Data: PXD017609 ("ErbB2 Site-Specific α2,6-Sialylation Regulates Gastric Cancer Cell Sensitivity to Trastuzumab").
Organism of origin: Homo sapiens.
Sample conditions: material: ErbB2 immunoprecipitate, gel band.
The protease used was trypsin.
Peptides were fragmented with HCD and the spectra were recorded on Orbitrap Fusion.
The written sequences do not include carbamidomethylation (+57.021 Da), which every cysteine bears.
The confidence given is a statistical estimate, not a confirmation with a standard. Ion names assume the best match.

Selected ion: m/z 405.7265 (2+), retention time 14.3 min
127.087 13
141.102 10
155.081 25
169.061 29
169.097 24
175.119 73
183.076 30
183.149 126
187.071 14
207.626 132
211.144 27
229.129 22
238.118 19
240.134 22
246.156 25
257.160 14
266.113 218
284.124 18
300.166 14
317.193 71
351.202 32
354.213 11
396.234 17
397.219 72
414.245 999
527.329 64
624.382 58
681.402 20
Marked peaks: 175.119 [y1]; 246.156 [y2]; 317.193 [y3]; 414.245 [y4]; 207.626 [y4^2]; 527.329 [y5]; 624.382 [y6]; 681.402 [y7]; 187.071 [b2]; 284.124 [b3]; 229.129 [y2-NH3]; 300.166 [y3-NH3]; 396.234 [y4-H2O]; 169.061 [b2-H2O]; 266.113 [b3-H2O]; 127.087 [internal GP-CO]; 141.102 [internal PA-CO]; 155.081 [internal GP]; 169.097 [internal PA]; 183.149 [internal PL-CO]; 211.144 [internal PL]; 240.134 [internal PAA]
ID: EGPLPAAR - near certain, 99%
Modified residues: none; Theoretical neutral mass: 809.4396 Da; Bonds covered: 7 of 7; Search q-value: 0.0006; Source protein: Receptor tyrosine-protein kinase erbB-2 (ERBB2, P04626); Location: 1154-1161; Neutral mass: 809.438 Da; Order not shown by the fragments: none